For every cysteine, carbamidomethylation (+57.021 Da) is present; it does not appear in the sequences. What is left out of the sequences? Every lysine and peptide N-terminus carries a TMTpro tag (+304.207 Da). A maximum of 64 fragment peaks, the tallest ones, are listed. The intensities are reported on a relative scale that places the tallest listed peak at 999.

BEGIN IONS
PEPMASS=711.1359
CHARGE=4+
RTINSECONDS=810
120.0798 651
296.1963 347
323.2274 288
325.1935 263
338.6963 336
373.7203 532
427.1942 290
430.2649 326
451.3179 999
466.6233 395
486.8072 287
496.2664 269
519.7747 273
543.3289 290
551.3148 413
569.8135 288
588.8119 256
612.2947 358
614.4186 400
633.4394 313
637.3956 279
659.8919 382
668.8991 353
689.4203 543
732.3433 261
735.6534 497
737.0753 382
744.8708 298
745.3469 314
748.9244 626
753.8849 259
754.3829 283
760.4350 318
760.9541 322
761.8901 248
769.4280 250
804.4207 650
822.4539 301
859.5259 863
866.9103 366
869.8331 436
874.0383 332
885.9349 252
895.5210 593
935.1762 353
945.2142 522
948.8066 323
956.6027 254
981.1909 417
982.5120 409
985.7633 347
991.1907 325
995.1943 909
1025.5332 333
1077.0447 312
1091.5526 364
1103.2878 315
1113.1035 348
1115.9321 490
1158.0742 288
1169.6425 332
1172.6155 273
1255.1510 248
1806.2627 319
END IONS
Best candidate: EALAGLLVTYPNSQEAENWK, probability 0.90
Elemental formula: C116[13C]14H203N27[15N]4O39; Monoisotopic mass: 2840.5206 Da; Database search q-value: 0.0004; From protein: Microtubule-actin cross-linking factor 1, isoforms 1/2/3/4/5 (MACF1, Q9UPN3); Precursor neutral mass: 2840.514 Da; Residues the ladder does not order: E1-A4, G5-L6, L7-V8, T9-Y10, P11-N18
Peak annotations:
  451.3179 y1
  637.3956 y2
  753.8849 y10++
  885.9349 y12++
  1077.0447 y16++
  689.4203 b4
  859.5259 b6
  744.8708 y10-H2O++
  754.3829 y10++ isotope

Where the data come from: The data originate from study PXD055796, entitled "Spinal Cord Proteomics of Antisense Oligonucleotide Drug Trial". Origin (species): Homo sapiens. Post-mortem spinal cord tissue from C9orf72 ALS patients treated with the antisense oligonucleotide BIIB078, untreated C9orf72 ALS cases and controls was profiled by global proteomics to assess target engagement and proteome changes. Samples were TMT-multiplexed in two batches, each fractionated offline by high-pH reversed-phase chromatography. Conditions of this sample: run type: fraction series; material: spinal cord tissue; extract: high-pH reversed-phase peptide fraction; fraction: 05. Enzyme used for proteolysis: trypsin. Fragmentation was carried out by HCD, with Orbitrap Astral as the instrument.